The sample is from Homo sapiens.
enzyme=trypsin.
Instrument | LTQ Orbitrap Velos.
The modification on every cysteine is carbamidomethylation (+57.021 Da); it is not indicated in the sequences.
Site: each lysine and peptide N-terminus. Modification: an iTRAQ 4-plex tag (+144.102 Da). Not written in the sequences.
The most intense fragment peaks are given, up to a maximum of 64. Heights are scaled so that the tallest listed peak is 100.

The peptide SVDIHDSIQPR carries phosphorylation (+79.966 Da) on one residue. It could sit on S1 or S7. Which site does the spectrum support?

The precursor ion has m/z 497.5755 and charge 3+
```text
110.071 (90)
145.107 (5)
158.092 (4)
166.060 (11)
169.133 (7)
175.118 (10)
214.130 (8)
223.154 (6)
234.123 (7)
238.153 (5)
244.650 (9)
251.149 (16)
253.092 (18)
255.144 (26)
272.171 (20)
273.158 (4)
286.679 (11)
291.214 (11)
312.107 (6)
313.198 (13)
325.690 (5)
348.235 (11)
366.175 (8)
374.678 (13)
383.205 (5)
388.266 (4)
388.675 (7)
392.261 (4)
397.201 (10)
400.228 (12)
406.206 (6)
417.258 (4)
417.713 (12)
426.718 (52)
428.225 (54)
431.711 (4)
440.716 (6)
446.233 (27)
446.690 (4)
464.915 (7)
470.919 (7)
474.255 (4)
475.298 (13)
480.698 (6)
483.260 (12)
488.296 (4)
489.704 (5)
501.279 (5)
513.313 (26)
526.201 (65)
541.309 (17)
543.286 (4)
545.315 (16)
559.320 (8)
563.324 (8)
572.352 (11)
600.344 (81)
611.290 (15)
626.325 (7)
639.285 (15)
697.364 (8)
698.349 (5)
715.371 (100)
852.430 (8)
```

Position of the modification: S1. Written out: S(ph)VDIHDSIQPR. Compatible with b3 at 526.201, y5 at 600.344 and y6 at 715.371: S1. Not compatible: S7.

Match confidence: 0.99
Explained peaks:
175.118 → y1
272.171 → y2
400.228 → y3
513.313 → y4
600.344 → y5
715.371 → y6
852.430 → y7
426.718 → y7 2+
483.260 → y8 2+
312.107 → b1
526.201 → b3
639.285 → b4
388.675 → b5 2+
489.704 → b7 2+
158.092 → y1-NH3
255.144 → y2-NH3
383.205 → y3-NH3
697.364 → y6-H2O
698.349 → y6-NH3
417.713 → y7-H2O 2+
474.255 → y8-H2O 2+
313.198 → b2-H3PO4
428.225 → b3-H3PO4
541.309 → b4-H3PO4
397.201 → b6-H3PO4 2+
440.716 → b7-H3PO4 2+
480.698 → b7-H2O 2+
611.290 → a4
464.915 → precursor-H3PO4 3+
223.154 → internal-IH-CO
251.149 → internal-IH
253.092 → internal-HD
366.175 → internal-DIH
110.071 → immonium H
145.107 → cleaved tag